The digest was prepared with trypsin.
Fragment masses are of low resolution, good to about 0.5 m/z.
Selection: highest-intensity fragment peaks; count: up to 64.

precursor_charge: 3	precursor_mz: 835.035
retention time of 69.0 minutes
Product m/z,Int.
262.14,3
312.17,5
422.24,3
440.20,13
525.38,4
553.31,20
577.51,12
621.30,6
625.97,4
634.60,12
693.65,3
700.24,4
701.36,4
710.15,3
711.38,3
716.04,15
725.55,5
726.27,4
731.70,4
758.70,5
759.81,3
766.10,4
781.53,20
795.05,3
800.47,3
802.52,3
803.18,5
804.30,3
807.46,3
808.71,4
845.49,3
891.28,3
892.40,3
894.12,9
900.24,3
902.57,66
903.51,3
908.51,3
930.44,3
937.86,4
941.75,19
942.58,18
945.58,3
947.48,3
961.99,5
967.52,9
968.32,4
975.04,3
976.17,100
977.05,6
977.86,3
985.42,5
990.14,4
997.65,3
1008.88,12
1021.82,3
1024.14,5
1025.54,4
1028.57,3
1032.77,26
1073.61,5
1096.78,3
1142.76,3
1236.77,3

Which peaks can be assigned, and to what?
262.14 [y2] | 312.17 [b3] | 422.24 [b4-H2O] | 440.20 [b4] | 553.31 [b5] | 577.51 [y10++] | 621.30 [y5] | 634.60 [y11++] | 716.04 [y12++] | 781.53 [y13++] | 845.49 [y14++] | 902.57 [y15++] | 941.75 [b16++] | 976.17 [y16++] | 985.42 [y8] | 1032.77 [y17++] | 1073.61 [b9] | 1096.78 [y18++]

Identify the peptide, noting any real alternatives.
  [Gln->pyro-Glu]-QAEQLFNQMYNPAHNIEDDSR (99%)

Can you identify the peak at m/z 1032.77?
The identity of the m/z 1032.77 peak is y17++: the last 17 residues (LFNQMYNPAHNIEDDSR), charge 2+.

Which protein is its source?
Cytomatrix protein p110, isoform CRA_a (Cmbp, A6KML2, Rattus norvegicus), residues 640 to 660; number of other genes with the same peptide: 1.

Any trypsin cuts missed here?
Missed sites: 0.

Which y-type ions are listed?
y2, y5, y8, y10, y11, y12, y13, y14, y15, y16, y17 and y18.